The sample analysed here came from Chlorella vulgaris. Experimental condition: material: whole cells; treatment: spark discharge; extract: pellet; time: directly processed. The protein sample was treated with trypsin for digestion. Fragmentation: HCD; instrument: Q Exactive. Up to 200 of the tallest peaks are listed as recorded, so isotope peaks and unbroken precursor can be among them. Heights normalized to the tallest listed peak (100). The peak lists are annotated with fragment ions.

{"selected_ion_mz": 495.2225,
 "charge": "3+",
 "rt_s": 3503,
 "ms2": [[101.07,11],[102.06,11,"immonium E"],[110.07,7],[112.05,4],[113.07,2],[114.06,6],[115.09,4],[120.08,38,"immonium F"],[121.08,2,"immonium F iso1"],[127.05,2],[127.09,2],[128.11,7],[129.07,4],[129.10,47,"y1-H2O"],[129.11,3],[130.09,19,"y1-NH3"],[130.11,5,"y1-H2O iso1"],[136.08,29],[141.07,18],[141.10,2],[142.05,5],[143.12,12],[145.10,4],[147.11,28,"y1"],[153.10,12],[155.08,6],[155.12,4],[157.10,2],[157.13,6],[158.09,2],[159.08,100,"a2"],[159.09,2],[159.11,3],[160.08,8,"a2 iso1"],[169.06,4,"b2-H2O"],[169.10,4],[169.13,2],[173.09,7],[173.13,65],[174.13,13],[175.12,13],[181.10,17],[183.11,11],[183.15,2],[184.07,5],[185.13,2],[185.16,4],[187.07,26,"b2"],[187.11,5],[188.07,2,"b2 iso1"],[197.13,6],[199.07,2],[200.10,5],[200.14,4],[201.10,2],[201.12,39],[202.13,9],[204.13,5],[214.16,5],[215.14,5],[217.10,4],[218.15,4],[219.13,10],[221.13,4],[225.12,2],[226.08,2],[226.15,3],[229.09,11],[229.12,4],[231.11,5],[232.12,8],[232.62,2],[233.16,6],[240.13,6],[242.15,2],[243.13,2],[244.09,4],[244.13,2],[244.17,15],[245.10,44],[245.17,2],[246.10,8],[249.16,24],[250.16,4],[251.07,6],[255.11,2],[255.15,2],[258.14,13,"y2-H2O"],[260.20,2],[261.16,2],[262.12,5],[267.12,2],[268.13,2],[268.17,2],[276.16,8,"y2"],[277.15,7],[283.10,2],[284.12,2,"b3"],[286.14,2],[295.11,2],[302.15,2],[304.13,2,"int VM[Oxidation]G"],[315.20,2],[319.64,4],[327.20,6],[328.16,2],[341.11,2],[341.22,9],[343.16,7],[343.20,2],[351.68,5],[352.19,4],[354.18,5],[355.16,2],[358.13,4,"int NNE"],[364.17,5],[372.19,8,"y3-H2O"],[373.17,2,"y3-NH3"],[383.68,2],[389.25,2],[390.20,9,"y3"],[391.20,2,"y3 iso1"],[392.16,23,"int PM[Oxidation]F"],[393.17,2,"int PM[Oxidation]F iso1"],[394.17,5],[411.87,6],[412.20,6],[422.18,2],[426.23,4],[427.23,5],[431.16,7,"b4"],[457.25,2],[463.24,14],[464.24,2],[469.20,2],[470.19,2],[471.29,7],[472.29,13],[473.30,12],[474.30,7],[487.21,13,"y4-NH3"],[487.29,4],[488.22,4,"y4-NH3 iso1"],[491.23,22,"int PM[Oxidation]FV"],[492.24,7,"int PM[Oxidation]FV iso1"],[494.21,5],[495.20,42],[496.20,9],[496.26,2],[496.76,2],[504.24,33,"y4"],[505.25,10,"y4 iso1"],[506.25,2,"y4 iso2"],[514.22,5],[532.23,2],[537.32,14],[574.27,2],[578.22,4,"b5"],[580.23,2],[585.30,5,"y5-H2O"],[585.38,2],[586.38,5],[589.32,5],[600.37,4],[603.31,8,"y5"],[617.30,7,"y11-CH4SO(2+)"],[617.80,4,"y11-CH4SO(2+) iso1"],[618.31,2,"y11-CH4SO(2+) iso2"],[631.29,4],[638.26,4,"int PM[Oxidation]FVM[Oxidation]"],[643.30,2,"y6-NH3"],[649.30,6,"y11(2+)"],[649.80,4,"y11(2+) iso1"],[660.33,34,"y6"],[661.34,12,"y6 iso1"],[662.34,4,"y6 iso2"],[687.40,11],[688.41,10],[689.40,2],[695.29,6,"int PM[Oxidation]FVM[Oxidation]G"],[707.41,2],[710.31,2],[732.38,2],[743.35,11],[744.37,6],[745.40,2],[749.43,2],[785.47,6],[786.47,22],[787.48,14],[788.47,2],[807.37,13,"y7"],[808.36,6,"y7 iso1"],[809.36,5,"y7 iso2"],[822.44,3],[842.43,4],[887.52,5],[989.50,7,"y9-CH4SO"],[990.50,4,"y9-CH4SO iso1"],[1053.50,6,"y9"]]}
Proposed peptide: DAPM[Oxidation]FVM[Oxidation]GVNNEK (0.99)
Modifications: oxidation on M4 and oxidation on M7
Mass error: -1.8 ppm
Bonds covered: 11 of 12
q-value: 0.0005
Protein: Glyceraldehyde-3-phosphate dehydrogenase (D9Q98_008926, A0A9D4YTN3)
Precursor neutral mass: 1482.646 Da